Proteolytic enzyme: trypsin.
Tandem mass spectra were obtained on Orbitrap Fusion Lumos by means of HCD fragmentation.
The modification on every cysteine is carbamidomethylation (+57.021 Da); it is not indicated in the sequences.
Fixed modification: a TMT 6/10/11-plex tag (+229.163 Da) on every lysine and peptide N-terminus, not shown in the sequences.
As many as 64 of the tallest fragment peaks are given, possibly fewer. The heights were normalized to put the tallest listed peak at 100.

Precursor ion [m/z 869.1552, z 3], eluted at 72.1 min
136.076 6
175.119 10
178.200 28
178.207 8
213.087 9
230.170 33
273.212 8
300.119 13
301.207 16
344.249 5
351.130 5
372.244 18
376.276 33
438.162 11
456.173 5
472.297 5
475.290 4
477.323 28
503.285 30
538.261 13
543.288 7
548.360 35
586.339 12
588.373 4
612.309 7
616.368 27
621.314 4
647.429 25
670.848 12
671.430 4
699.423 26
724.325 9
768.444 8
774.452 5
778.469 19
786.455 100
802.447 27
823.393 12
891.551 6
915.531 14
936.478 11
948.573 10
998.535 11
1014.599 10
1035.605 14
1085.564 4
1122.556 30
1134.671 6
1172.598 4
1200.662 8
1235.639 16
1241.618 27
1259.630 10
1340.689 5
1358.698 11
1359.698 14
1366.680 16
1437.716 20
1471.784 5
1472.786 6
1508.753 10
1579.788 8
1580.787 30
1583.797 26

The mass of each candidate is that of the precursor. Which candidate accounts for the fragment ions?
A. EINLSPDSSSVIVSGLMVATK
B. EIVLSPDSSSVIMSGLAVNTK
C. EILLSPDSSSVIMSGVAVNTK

A, which is EINLSPDSSSVIVSGLMVATK.

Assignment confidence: confident
Annotation:
y1: 376.276
y2: 477.323
y3: 548.360
y4: 647.429
y5: 778.469
y6: 891.551
y7: 948.573
y8: 1035.605
y9: 1134.671
b2: 472.297
b3: 586.339
b4: 699.423
b5: 786.455
b7: 998.535
b8: 1085.564
b9: 1172.598
b10: 1259.630
b11: 1358.698
b12: 1471.784
b5-H2O: 768.444
b10-H2O: 1241.618
b11-H2O: 1340.689
a4: 671.430
internal-PD: 213.087
internal-SPD: 300.119
intact tag: 230.170
b11 iso1: 1359.698
b12 iso1: 1472.786